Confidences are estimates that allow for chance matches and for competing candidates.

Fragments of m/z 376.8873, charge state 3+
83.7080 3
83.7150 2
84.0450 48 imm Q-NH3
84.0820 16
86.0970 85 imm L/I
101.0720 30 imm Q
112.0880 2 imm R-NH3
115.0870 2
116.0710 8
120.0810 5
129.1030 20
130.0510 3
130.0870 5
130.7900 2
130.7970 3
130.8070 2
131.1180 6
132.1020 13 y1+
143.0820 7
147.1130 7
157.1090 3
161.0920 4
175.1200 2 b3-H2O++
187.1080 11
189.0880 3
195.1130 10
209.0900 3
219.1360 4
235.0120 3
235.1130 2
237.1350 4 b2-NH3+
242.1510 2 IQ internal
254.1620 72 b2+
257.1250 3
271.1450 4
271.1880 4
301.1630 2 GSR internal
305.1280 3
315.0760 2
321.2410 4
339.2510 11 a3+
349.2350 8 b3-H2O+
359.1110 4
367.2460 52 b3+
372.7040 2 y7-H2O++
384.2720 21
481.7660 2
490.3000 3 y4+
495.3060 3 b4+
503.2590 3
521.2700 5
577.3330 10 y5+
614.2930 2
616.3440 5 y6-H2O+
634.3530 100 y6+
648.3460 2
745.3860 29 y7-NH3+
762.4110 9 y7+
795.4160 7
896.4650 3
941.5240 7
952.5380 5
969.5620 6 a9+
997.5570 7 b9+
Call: RPIQGSRTTI (very high, 99%)
PTMs: none | Molecular formula: C47H85N17O15 | Calculated monoisotopic mass: 1127.6411 Da | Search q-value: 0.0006 | Source protein: Adhesion G protein-coupled receptor E5 (ADGRE5, P48960) | Location: 573-582 | Species: Homo sapiens | Observed mass: 1127.640 Da

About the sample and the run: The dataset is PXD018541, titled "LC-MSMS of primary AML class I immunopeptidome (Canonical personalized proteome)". Material from Homo sapiens was analysed. No enzymatic digestion preceded the measurement of these peptides. The instrument was Q Exactive HF.